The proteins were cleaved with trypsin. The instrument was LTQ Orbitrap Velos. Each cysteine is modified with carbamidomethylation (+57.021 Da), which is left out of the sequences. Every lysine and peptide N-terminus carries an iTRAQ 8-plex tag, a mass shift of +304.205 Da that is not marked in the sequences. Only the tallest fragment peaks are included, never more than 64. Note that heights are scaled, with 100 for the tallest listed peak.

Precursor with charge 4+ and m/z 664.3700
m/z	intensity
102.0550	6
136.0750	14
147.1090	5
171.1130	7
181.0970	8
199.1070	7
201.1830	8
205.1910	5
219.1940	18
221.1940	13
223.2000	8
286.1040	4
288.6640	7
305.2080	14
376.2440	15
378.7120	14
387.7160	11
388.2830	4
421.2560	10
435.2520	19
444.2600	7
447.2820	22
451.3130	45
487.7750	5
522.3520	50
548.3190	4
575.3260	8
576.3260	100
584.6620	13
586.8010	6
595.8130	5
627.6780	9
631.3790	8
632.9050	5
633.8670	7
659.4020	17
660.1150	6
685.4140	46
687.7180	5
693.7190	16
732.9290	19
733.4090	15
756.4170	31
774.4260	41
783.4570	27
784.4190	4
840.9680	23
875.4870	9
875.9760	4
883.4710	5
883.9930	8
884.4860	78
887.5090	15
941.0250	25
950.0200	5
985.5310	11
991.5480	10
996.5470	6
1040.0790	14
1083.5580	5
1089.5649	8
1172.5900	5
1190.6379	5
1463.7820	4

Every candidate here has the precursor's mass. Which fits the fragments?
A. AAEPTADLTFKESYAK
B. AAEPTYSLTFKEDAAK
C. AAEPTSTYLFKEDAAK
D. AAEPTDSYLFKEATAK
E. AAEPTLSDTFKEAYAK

Answer: E (AAEPTLSDTFKEAYAK).

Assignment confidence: secure, 99%
Fragment assignments:
  102.0550 imm E
  136.0750 imm Y
  171.1130 int. PT-CO
  181.0970 int. PT-H2O
  199.1070 int. PT
  305.2080 tag ion
  376.2440 b1
  447.2820 b2
  451.3130 y1
  522.3520 y2
  576.3260 b3
  659.4020 y6^2
  660.1150 parent-NH3^4
  685.4140 y3
  693.7190 y13^3
  732.9290 y7^2
  756.4170 b5-H2O
  774.4260 b5
  783.4570 y8^2
  840.9680 y9^2
  875.4870 y10-H2O^2
  875.9760 y10-NH3^2
  884.4860 y10^2
  887.5090 b6
  941.0250 y11^2
  950.0200 b12^2
  985.5310 b13^2
  991.5480 y12^2
  1040.0790 y13^2
  1089.5649 b8
  1172.5900 b9-H2O